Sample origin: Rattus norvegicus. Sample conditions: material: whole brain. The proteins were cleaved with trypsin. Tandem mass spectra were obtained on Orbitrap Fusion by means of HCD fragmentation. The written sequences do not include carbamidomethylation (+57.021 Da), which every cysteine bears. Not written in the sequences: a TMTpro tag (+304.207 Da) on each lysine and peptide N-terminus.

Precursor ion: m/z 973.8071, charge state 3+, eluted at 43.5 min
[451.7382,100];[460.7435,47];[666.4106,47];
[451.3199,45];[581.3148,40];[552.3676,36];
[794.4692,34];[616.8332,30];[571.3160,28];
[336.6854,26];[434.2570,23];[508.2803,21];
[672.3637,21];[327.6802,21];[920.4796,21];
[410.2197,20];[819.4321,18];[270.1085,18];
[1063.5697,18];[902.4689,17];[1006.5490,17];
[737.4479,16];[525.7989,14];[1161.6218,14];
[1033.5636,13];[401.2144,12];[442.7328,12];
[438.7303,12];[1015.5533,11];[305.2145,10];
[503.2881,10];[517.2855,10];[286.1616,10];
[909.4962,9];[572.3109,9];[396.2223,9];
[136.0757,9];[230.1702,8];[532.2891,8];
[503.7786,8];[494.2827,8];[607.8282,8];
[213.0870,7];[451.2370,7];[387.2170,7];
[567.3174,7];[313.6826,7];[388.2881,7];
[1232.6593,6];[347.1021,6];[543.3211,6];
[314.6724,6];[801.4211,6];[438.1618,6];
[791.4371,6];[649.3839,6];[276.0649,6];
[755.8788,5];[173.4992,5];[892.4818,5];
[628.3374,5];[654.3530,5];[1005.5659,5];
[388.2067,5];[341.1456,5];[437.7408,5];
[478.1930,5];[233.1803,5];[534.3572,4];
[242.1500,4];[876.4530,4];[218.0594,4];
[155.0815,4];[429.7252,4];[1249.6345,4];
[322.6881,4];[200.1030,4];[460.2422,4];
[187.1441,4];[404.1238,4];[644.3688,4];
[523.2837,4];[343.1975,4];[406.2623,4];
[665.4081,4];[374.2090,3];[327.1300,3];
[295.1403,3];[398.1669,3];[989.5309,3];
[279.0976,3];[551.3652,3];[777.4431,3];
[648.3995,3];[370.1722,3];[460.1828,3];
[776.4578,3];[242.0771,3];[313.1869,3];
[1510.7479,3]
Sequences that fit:
- EHTFTIQAYDCGEGPDGANTK: near certain
Elemental formula: C113[13C]14H193N29[15N]4O43S
Theoretical neutral mass: 2918.4002 Da
Precursor mass error: -0.2 ppm
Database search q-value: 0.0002
Taxon: Rattus norvegicus
Identified fragments: 136.08 immonium Y, 155.08 int(GP), 200.10 int(QA), 213.09 int(PD), 218.06 int(CG), 242.15 int(IQ), 270.11 int(GPD), 276.06 int(DC), 279.10 int(YD), 286.16 b2²⁺, 305.21 intact tag, 313.19 int(IQA), 327.13 int(GPDG), 327.68 b3-H2O²⁺, 336.69 b3²⁺, 341.15 int(GEGP), 343.20 int(TIQ), 347.10 int(CGE), 401.21 b4-H2O²⁺, 404.12 int(CGEG), 406.26 a1, 410.22 b4²⁺, 434.26 b1, 451.32 y1, 451.74 b5-H2O²⁺, 460.74 b5²⁺, 478.19 int(QAYD), 503.78 y7²⁺, 508.28 b6-H2O²⁺, 517.29 b6²⁺, 523.28 y8-H2O²⁺, 532.29 y8²⁺, 534.36 y2-H2O, 543.32 a2, 552.37 y2, 571.32 b2, 572.31 b7-H2O²⁺, 581.31 b7²⁺, 607.83 b8-H2O²⁺, 616.83 b8²⁺, 644.37 a3, 648.40 y3-H2O, 649.38 y3-NH3, 654.35 b3-H2O, 666.41 y3, 672.36 b3, 737.45 y4, 755.88 b10²⁺, 776.46 y5-H2O, 777.44 y5-NH3, 791.44 a4, 794.47 y5, 801.42 b4-H2O, 819.43 b4, 892.48 a5, 902.47 b5-H2O, 909.50 y6, 920.48 b5, 989.53 y7-NH3, 1005.57 a6, 1006.55 y7, 1015.55 b6-H2O, 1033.56 b6, 1063.57 y8, 1161.62 b7, 1232.66 b8, 1249.63 y10, 1510.75 b10